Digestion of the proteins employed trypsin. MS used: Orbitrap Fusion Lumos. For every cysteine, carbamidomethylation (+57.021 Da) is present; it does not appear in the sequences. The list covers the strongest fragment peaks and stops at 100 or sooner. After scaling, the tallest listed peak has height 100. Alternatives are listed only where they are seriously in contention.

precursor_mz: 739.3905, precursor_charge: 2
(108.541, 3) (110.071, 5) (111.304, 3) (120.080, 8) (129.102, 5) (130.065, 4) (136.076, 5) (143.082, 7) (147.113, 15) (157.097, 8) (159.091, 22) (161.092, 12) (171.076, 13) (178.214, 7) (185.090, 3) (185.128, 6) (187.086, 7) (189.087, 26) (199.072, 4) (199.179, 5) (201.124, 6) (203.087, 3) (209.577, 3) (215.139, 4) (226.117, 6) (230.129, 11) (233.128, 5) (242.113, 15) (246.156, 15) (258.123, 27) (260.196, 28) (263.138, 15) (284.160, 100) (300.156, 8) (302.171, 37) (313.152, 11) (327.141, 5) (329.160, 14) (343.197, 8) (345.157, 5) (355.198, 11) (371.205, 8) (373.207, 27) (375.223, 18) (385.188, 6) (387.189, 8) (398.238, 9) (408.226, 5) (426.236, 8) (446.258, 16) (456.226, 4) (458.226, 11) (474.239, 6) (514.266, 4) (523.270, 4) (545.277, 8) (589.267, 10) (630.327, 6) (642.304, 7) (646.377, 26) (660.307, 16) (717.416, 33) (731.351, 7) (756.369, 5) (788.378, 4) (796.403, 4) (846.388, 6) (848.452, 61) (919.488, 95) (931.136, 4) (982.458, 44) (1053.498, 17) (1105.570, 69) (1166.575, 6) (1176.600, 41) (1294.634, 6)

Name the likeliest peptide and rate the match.
* STIAWAMASLADIK, 99%

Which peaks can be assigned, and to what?
147.113 [y1]; 260.196 [y2]; 375.223 [y3]; 446.258 [y4]; 646.377 [y6]; 717.416 [y7]; 848.452 [y8]; 919.488 [y9]; 1105.570 [y10]; 1176.600 [y11]; 189.087 [b2]; 302.171 [b3]; 373.207 [b4]; 630.327 [b6]; 129.102 [y1-H2O]; 171.076 [b2-H2O]; 284.160 [b3-H2O]; 355.198 [b4-H2O]; 161.092 [a2]; 185.128 [internal-IA]; 201.124 [internal-SL]; 203.087 [internal-AM]; 215.139 [internal-TI]; 230.129 [internal-AW-CO]; 258.123 [internal-AW]; 300.156 [internal-LAD]; 329.160 [internal-AWA]; 343.197 [internal-ASLA]; 371.205 [internal-IAW]; 387.189 [internal-SLAD]; 159.091 [imm. W]